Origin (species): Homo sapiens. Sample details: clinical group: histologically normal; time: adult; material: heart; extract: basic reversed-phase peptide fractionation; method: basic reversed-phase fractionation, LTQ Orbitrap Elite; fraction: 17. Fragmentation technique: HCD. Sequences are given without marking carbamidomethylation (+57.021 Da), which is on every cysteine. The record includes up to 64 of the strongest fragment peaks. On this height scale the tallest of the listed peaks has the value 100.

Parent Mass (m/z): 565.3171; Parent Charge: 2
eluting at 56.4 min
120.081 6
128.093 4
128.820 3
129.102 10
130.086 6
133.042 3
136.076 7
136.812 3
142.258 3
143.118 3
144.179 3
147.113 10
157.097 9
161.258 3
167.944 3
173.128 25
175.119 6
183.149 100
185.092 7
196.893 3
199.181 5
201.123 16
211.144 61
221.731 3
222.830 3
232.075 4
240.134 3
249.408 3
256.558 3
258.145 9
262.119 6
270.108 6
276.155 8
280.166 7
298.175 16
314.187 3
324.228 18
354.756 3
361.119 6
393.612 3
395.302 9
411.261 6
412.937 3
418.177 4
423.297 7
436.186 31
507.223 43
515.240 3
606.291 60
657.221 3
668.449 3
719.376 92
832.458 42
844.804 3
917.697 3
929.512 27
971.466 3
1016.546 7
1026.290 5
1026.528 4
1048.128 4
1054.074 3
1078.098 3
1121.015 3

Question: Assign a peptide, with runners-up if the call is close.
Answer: ISPLLVACEK
Estimated confidence: 0.99

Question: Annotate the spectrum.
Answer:
- internal-PL-CO, 183.149
- y6, 719.376
- internal-PL, 211.144
- y5, 606.291
- y4, 507.223
- y7, 832.458
- y3, 436.186
- y8, 929.512
- a2, 173.128
- internal-PLL, 324.228
- b2, 201.123
- b3, 298.175
- y1-H2O, 129.102
- y1, 147.113
- internal-SP-CO, 157.097
- y2-H2O, 258.145
- y2, 276.155
- b3-H2O, 280.166
- internal-PLLV, 423.297
- y9, 1016.546
- internal-SP, 185.092
- y1-NH3, 130.086
- b4, 411.261
- internal-ACE, 361.119
- internal-AC, 232.075
- y3-H2O, 418.177
- imm C(cam), 133.042